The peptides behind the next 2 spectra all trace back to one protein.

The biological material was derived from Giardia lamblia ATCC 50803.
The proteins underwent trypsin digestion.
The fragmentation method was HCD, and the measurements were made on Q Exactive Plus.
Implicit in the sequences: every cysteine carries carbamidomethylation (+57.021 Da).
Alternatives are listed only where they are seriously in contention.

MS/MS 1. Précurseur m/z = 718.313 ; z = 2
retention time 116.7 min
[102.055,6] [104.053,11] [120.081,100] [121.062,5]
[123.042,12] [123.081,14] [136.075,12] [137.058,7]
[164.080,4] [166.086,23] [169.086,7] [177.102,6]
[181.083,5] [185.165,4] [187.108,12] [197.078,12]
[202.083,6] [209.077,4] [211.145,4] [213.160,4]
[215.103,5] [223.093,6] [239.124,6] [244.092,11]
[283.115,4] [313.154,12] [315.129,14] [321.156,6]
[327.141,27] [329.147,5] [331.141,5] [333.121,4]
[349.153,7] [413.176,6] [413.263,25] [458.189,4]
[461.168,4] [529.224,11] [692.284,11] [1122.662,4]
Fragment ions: y1 +F 166.09; y2 +F 313.15; b2 +DV 215.10; b3 +N 329.15; b4 +E 458.19; b5 +A 529.22; b6 +Y 692.28; a2 187.11; int(SGG) 202.08; int(NE) 244.09; int(NEA) 315.13; int(MSGG) 333.12; int(SGGF) 349.15; E immonium 102.06; M immonium 104.05; F immonium 120.08; Y immonium 136.08
Match: DVNEAYVMSGGFF
P(correct): 0.99

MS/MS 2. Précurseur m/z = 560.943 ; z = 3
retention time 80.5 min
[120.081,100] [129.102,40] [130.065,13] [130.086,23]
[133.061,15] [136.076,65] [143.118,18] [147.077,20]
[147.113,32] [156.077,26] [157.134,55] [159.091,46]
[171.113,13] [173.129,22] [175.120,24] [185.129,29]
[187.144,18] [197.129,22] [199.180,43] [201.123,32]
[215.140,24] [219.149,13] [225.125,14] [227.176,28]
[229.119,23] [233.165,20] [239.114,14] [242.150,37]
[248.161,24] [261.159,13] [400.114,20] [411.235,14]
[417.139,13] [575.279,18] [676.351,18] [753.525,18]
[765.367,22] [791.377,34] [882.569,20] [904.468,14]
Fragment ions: y1 +K 147.11; y2 +T 248.16; y6 676.35; y7 +D 791.38; y8 +L 904.47; b2 +AL 185.13; b3 +G 242.15; y1-H2O 129.10; y1-NH3 130.09; y4-NH3^2 201.12; a2 157.13; F immonium 120.08
Match: ALGCFVELDEEAVTK
P(correct): 0.99

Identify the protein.
FYVE zinc finger domain-containing protein (GL50803_0016653, A8BDZ8, Giardia intestinalis).

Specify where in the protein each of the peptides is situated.
DVNEAYVMSGGFF (618-630), ALGCFVELDEEAVTK (631-645).

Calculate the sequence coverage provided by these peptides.
28 out of 990 residues (3%).